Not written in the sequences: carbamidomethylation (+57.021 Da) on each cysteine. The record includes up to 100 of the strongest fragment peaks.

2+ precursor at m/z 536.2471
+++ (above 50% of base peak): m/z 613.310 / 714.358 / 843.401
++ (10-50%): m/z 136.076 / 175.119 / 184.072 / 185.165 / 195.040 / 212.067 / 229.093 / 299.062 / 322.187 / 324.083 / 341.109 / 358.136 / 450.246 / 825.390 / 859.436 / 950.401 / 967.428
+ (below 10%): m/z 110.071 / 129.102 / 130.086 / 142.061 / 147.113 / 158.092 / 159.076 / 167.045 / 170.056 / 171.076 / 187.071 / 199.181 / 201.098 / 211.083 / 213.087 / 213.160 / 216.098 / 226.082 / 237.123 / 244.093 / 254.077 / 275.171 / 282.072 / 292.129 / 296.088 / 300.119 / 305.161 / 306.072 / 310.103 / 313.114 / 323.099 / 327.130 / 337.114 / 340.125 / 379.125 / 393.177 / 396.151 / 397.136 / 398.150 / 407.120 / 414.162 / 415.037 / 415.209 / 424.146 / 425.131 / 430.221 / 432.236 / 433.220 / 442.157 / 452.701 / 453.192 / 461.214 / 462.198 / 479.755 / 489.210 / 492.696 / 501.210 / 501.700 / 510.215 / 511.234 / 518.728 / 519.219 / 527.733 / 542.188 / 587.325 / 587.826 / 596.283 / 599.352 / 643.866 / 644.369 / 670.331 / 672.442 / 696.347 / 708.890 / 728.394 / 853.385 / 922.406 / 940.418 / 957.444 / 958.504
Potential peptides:
1) NNETYQFR - 0.99
Modifications: none
Explained intensity: 62%
Cleavages seen: 7 of 7
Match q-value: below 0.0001
Organism: Sulfurospirillum multivorans
Neutral mass: 1070.480 Da
Labelled peaks: 175.119: y1 | 322.187: y2 | 450.246: y3 | 613.310: y4 | 714.358: y5 | 843.401: y6 | 957.444: y7 | 229.093: b2 | 358.136: b3 | 158.092: y1-NH3 | 305.161: y2-NH3 | 432.236: y3-H2O | 433.220: y3-NH3 | 596.283: y4-NH3 | 696.347: y5-H2O | 825.390: y6-H2O | 940.418: y7-NH3 | 211.083: b2-H2O | 212.067: b2-NH3 | 340.125: b3-H2O | 341.109: b3-NH3 | 442.157: b4-NH3 | 201.098: a2 | 527.733: parent-NH3 2+ | 216.098: int NE-CO | 226.082: int NE-H2O | 244.093: int NE | 292.129: int YQ | 393.177: int TYQ | 136.076: imm. Y
Probable second peptide in the scan: IVMEHITTK, 2+, precursor 536.30. Ions: 147.113: y1 | 213.160: b2 | 599.352: y5 | 728.394: y6 | 859.436: y7 | 958.504: y8

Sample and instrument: The study's record names Sulfurospirillum multivorans and Sulfurospirillum cavolei NBRC 109482. Sample details: material: cells; extract: crude extract, short SDS gel cleanup. Digestion of the proteins employed trypsin. The spectra come from Orbitrap Fusion, and fragmentation was by HCD.